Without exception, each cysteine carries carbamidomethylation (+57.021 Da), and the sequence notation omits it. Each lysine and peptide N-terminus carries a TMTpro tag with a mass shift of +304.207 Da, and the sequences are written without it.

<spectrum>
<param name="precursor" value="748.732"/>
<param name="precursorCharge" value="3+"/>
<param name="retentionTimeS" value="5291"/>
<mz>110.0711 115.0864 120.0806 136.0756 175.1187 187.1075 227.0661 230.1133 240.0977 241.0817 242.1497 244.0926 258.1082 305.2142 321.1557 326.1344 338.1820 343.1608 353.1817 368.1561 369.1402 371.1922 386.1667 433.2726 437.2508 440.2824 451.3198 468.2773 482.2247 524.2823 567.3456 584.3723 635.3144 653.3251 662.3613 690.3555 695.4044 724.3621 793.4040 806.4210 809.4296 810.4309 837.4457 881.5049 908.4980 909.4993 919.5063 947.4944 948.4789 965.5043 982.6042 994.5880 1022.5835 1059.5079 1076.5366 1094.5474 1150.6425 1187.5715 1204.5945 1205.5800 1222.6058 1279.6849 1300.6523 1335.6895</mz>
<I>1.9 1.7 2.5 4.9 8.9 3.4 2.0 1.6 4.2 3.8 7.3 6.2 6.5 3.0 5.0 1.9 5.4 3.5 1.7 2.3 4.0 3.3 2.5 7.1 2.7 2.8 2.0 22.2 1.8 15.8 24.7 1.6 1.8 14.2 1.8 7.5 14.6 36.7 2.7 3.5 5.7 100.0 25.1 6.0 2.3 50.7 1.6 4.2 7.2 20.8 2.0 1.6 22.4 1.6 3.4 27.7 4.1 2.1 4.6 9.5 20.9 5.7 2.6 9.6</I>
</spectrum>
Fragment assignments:
y(1) +R: 175.1187
y(2) +Y: 338.1820
y(3) +V: 437.2508
y(4) +S: 524.2823
y(5) +E: 653.3251
y(6) +A: 724.3621
y(7) +L: 837.4457
y(8) +Q: 965.5043
y(9) +E: 1094.5474
y(10) +Q: 1222.6058
y(11) +L: 1335.6895
b(1) +Y: 468.2773
b(2) +V: 567.3456
b(3) +Q: 695.4044
b(4) +D: 810.4309
b(5) +V: 909.4993
b(6) +L: 1022.5835
b(7) +Q: 1150.6425
b(8) +E: 1279.6849
y(2)-NH3: 321.1557
y(5)-H2O: 635.3144
y(8)-H2O: 947.4944
y(8)-NH3: 948.4789
y(9)-H2O: 1076.5366
y(10)-H2O: 1204.5945
y(10)-NH3: 1205.5800
b(4)-NH3: 793.4040
a(1): 440.2824
a(5): 881.5049
a(6): 994.5880
int(SV): 187.1075
int(QE-CO): 230.1133
int(QE-H2O): 240.0977
int(LQ): 242.1497
int(QD): 244.0926
int(QE): 258.1082
int(VQD): 343.1608
int(LQE-H2O): 353.1817
int(QEQ-H2O): 368.1561
int(LQE): 371.1922
int(QEQ): 386.1667
immonium Y: 136.0756
cleaved tag: 305.2142
Leading candidate: YVQDVLQEQLAESVYR
Match confidence: 99%
Next best: none
Modifications: only the fixed ones
Formula: C94[13C]7H159N23[15N]2O32
Monoisotopic mass: 2243.1759 Da
Backbone bonds with an ion: 15 of 15
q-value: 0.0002
Neutral mass: 2243.174 Da
Order not shown by the fragments: none

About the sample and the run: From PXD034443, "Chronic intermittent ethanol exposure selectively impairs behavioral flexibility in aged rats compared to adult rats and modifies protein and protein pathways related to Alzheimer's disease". The analysed material came from Rattus norvegicus. Sample details: material: hippocampus; time: aged (70 weeks old at start); tmt mix: ethanol gavage and water gavage rats; fraction: 22. Peptides were generated by digestion with trypsin. Measured on Q Exactive HF.